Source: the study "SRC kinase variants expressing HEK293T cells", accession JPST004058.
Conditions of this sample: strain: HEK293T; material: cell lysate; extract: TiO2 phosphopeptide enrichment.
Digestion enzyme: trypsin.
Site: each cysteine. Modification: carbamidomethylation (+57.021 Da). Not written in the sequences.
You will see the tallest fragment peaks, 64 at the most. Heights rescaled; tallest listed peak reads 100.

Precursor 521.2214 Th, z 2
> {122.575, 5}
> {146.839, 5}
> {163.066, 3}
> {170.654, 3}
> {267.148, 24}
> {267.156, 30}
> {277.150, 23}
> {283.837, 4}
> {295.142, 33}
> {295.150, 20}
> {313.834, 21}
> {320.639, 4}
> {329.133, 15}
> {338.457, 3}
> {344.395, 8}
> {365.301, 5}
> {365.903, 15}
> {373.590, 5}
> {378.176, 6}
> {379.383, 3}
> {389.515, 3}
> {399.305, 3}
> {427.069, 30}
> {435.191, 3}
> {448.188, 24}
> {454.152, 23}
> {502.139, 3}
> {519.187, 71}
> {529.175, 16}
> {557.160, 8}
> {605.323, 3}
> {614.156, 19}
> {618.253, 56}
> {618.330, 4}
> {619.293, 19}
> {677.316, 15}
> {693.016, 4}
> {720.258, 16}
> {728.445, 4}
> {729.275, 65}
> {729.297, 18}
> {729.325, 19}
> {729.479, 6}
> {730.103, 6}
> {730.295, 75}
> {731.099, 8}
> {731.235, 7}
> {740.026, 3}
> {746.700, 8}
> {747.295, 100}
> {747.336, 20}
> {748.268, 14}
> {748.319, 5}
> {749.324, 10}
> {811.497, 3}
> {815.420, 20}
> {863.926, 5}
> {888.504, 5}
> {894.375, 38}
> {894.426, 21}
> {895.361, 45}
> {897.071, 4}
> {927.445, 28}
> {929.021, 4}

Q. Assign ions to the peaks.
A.
* 519.19 = y3 +Y(+79.97)EK
* 618.25 = y4 +V
* 747.30 = y5 +E
* 894.38 = y6 +F
* 295.14 = b2 +FF
* 729.28 = y5-H2O
* 748.27 = b5-H2O
* 267.15 = a2

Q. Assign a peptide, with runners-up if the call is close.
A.
1) FFEVY(+79.97)EK: confident

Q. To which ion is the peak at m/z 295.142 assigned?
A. That's b2 at m/z 295.142, in other words the first 2 residues (FF), charge 1+.

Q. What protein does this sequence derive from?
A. Serine/threonine-protein kinase Nek1 (NEK1, Q96PY6), residues 1202 to 1208.